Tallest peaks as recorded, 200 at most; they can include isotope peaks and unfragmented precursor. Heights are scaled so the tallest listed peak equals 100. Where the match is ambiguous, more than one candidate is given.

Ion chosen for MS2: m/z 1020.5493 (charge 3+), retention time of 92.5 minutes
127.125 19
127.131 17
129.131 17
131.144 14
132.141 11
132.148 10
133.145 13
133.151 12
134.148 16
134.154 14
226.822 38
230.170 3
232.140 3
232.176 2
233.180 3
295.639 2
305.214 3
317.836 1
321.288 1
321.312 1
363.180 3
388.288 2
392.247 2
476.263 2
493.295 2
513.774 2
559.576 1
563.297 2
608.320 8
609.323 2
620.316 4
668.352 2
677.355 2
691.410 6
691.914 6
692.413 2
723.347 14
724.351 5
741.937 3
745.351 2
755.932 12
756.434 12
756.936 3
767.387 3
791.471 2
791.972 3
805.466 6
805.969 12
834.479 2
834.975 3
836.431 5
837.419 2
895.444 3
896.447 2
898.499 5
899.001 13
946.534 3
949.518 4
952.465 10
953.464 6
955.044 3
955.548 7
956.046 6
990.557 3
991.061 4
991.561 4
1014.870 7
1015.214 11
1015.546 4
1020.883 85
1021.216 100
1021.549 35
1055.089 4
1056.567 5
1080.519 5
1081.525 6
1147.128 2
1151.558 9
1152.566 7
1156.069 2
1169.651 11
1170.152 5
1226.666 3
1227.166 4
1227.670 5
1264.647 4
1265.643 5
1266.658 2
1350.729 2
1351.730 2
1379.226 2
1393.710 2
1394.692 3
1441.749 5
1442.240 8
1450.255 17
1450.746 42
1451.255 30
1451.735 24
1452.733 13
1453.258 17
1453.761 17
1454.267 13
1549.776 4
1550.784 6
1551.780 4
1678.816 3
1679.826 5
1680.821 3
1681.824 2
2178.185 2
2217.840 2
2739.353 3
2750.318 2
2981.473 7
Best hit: [TMTpro]-STDDLLK[TMTpro]EVGELAQGGAFGSIMGR
P(correct): 0.99
Mods: a TMTpro tag on the N-terminus and a TMTpro tag on K7
Calculated monoisotopic mass: 3058.6254 Da
Explained intensity: 41%
Backbone bonds with an ion: 20 of 23
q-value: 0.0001
Protein match: fructose-bisphosphate aldolase (fba, Q6MKP8)
Residues: 258-281
Precursor neutral mass: 3058.626 Da
Order taken from the database: G10-E11, G16-A17, G23-R24
Peaks accounted for:
| m/z | ion |
|---|---|
| 127.125 | tag reporter |
| 127.131 | tag reporter |
| 129.131 | tag reporter |
| 131.144 | tag reporter |
| 132.141 | tag reporter |
| 132.148 | tag reporter |
| 133.145 | tag reporter |
| 133.151 | tag reporter |
| 134.148 | tag reporter |
| 134.154 | tag reporter |
| 232.140 | y2 |
| 305.214 | cleaved tag |
| 363.180 | y3 |
| 392.247 | b1 |
| 476.263 | y4 |
| 493.295 | b2 |
| 563.297 | y5 |
| 608.320 | b3 |
| 609.323 | b3 M+1 |
| 620.316 | y6 |
| 691.410 | b7(2+) |
| 691.914 | b7(2+) M+1 |
| 692.413 | b7(2+) M+2 |
| 723.347 | b4 |
| 724.351 | b4 M+1 |
| 755.932 | b8(2+) |
| 756.434 | b8(2+) M+1 |
| 756.936 | b8(2+) M+2 |
| 767.387 | y7 |
| 805.466 | b9(2+) |
| 805.969 | b9(2+) M+1 |
| 836.431 | b5 |
| 895.444 | y9 |
| 896.447 | y9 M+1 |
| 898.499 | b11(2+) |
| 946.534 | b12-17(2+) |
| 949.518 | b6 |
| 952.465 | y10 |
| 953.464 | y10 M+1 |
| 955.044 | b12(2+) |
| 955.548 | b12(2+) M+1 |
| 956.046 | b12(2+) M+2 |
| 990.557 | b13(2+) |
| 991.061 | b13(2+) M+1 |
| 991.561 | b13(2+) M+2 |
| 1014.870 | parent-17(3+) |
| 1080.519 | y11 |
| 1147.128 | b17(2+) |
| 1151.558 | y12 |
| 1152.566 | y12 M+1 |
| 1226.666 | y21(2+) |
| 1227.166 | y21(2+) M+1 |
| 1227.670 | y21(2+) M+2 |
| 1264.647 | y13 |
| 1265.643 | y13 M+1 |
| 1549.776 | y16 |
| 1550.784 | y16 M+1 |
| 1551.780 | y16 M+2 |
| 1678.816 | y17 |
| 1679.826 | y17 M+1 |
| 1680.821 | y17 M+2 |
| 1681.824 | y17 M+3 |

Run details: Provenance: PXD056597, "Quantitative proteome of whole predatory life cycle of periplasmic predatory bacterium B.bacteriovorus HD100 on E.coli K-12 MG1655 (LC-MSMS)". The sample is from Bdellovibrio bacteriovorus HD100. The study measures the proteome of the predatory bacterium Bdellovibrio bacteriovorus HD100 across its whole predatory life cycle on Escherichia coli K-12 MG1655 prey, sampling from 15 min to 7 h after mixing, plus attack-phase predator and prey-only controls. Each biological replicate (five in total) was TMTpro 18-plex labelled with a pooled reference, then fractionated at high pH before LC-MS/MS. Sample details: strain: HD100 and K-12 MG1655; material: cell pellet; genotype: wild type; medium: Ca/HEPES buffer. The sample was digested using trypsin. Source instrument: Orbitrap Fusion Lumos.